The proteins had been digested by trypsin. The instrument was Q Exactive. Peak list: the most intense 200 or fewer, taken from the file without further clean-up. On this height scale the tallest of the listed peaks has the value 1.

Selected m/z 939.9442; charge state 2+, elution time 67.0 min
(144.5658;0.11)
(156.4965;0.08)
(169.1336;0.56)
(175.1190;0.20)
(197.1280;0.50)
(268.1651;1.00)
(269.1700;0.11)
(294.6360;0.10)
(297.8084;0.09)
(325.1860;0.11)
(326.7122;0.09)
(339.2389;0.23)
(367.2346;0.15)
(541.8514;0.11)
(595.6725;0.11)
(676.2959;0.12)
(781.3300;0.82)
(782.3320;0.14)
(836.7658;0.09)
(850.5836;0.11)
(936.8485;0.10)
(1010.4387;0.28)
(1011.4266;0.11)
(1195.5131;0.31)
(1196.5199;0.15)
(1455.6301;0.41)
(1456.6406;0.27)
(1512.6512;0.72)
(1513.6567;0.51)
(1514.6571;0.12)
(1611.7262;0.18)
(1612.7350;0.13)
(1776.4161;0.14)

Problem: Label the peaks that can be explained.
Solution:
a2	169.1336
y1	175.1190
b2	197.1280
b3	268.1651
b3 13C	269.1700
internal AVGP	325.1860
a4	339.2389
b4	367.2346
y6	781.3300
y6 13C	782.3320
y8	1010.4387
y10	1195.5131
y10 13C	1196.5199
y12	1455.6301
y12 13C	1456.6406
y13	1512.6512
y13 13C	1513.6567
y13 13C2	1514.6571
y14	1611.7262
y14 13C	1612.7350

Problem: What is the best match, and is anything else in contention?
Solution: PVAVGPYGQTQPSC(+57.02)FDR
Confidence in the match: secure

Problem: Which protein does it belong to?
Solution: Reactive oxygen species modulator 1 (romo1, A0A8C4EU66), residues 2 to 18.

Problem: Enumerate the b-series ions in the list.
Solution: b2, b3 and b4.